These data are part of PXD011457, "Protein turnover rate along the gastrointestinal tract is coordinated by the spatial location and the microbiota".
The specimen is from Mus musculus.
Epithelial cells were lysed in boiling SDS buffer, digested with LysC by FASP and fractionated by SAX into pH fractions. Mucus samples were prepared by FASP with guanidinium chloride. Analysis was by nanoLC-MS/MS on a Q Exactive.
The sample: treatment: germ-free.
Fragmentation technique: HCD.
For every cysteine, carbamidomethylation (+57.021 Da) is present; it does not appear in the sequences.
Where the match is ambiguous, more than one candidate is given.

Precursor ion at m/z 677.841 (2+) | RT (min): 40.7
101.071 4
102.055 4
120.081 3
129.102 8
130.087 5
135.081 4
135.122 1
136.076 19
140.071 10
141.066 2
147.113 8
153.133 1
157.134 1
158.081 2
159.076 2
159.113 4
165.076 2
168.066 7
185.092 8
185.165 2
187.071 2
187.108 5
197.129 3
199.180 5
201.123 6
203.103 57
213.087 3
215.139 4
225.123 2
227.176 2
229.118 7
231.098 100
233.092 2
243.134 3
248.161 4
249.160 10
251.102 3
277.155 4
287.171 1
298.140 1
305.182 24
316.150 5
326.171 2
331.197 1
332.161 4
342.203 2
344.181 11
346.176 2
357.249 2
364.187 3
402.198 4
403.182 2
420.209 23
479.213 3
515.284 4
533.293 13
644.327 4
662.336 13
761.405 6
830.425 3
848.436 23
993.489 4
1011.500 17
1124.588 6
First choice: TEIYSVELN(+0.98)GTK (prob. 99%)
Molecular formula: C59H95N13O23 | Calculated monoisotopic mass: 1353.6664 Da | Explained intensity: 87% | Cleavages seen: 10 of 11 | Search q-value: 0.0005 | Protein's organism: Mus musculus | Precursor neutral mass: 1353.667 Da | Residues the ladder does not order: T1-E2
Assigned peaks:
101.071 4 ?
102.055 4 imm. E
120.081 3 ?
129.102 8 y1-H2O
130.087 5 y1-NH3
135.081 4 ?
135.122 1 ?
136.076 19 imm. Y
140.071 10 ?
141.066 2 int. GT-H2O
147.113 8 y1
153.133 1 ?
157.134 1 ?
158.081 2 ?
159.076 2 int. GT
159.113 4 int. SV-CO
165.076 2 ?
168.066 7 ?
185.092 8 ?
185.165 2 ?
187.071 2 ?
187.108 5 int. SV
197.129 3 ?
199.180 5 ?
201.123 6 int. VE-CO
203.103 57 a2
213.087 3 b2-H2O
215.139 4 int. EI-CO
225.123 2 int. EI-H2O
227.176 2 ?
229.118 7 int. VE
231.098 100 b2
233.092 2 int. YS-H2O
243.134 3 int. EI
248.161 4 y2
249.160 10 int. IY-CO
251.102 3 int. YS
277.155 4 int. IY
287.171 1 y3-H2O
298.140 1 int. SVE-H2O
305.182 24 y3
316.150 5 int. SVE
326.171 2 b3-H2O
331.197 1 ?
332.161 4 ?
342.203 2 int. VEL
344.181 11 b3
346.176 2 int. IYS-H2O
357.249 2 ?
364.187 3 int. IYS
402.198 4 y4-H2O
403.182 2 y4-NH3
420.209 23 y4
479.213 3 int. YSVE
515.284 4 y5-H2O
533.293 13 y5
644.327 4 y6-H2O
662.336 13 y6
761.405 6 y7
830.425 3 y8-H2O
848.436 23 y8
993.489 4 y9-H2O
1011.500 17 y9
1124.588 6 y10